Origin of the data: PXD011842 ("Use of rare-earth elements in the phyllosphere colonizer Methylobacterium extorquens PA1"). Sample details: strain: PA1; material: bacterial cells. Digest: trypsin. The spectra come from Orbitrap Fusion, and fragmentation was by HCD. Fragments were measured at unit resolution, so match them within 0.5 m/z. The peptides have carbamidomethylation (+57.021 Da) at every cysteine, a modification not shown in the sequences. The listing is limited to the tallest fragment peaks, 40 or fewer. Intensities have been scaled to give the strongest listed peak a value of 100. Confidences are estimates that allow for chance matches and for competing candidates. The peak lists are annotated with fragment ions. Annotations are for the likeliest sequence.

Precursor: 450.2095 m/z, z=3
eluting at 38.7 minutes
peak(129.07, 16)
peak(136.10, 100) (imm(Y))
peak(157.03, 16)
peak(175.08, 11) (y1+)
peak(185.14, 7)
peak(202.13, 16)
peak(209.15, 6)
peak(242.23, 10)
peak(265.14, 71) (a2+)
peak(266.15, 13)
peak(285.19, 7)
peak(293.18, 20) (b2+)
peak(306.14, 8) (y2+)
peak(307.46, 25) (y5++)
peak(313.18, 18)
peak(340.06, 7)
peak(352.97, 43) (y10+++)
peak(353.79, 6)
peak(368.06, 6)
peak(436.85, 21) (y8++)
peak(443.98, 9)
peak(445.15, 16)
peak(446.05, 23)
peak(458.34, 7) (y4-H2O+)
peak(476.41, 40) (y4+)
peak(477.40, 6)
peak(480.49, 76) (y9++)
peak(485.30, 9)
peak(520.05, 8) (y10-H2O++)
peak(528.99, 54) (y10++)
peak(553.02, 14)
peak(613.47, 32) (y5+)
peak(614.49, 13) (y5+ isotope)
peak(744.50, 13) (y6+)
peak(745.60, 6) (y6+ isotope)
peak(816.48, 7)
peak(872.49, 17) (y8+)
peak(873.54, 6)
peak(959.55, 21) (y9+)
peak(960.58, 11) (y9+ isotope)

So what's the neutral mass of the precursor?
1347.607 Da [(m/z − 1.00728) × 3].

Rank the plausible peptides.
YEPSGAMHGLMR (confidence 99%)

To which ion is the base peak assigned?
m/z 136.10 is imm(Y): the immonium ion of tyrosine.

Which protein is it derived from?
Threonine--tRNA ligase (thrS, A0A2N9AS65), residues 369 to 380.

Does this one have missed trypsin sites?
None present.